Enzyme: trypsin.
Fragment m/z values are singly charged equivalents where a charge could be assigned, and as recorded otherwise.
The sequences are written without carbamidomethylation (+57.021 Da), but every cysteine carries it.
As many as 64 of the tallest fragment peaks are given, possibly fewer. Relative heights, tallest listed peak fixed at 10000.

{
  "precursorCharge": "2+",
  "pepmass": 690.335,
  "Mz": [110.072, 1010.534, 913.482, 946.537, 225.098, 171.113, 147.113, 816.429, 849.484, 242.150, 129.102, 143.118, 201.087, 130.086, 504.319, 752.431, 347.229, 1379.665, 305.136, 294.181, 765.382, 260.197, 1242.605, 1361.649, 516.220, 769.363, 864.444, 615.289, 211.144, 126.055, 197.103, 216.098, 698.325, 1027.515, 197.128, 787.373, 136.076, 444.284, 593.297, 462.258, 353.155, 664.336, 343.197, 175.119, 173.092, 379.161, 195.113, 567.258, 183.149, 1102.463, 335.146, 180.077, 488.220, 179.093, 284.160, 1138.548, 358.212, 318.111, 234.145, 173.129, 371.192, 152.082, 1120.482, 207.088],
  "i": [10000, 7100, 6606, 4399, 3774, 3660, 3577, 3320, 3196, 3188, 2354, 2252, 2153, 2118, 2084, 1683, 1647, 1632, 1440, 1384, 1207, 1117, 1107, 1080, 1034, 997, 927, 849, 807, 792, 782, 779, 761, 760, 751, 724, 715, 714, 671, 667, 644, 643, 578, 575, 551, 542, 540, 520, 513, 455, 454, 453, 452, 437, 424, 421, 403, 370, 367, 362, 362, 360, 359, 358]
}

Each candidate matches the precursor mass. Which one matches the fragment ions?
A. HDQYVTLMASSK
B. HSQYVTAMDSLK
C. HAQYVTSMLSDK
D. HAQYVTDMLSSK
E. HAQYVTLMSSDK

Final answer: B, HSQYVTAMDSLK.

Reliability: 0.99
Annotation:
y1 147.11
y2 260.20
y3 347.23
y4 462.26
y5 593.30
y6 664.34
y7 765.38
y8 864.44
y9 1027.52
y11 1242.61
b2 225.10
b3 353.16
b4 516.22
b5 615.29
b7 787.37
b10 1120.48
y1-H2O 129.10
y1-NH3 130.09
y10-NH3 1138.55
b2-H2O 207.09
b3-H2O 335.15
b6-H2O 698.33
b7-H2O 769.36
b10-H2O 1102.46
a2 197.10
p 1379.67
int AMD 318.11
int SQY 379.16
imm. H 110.07
imm. Y 136.08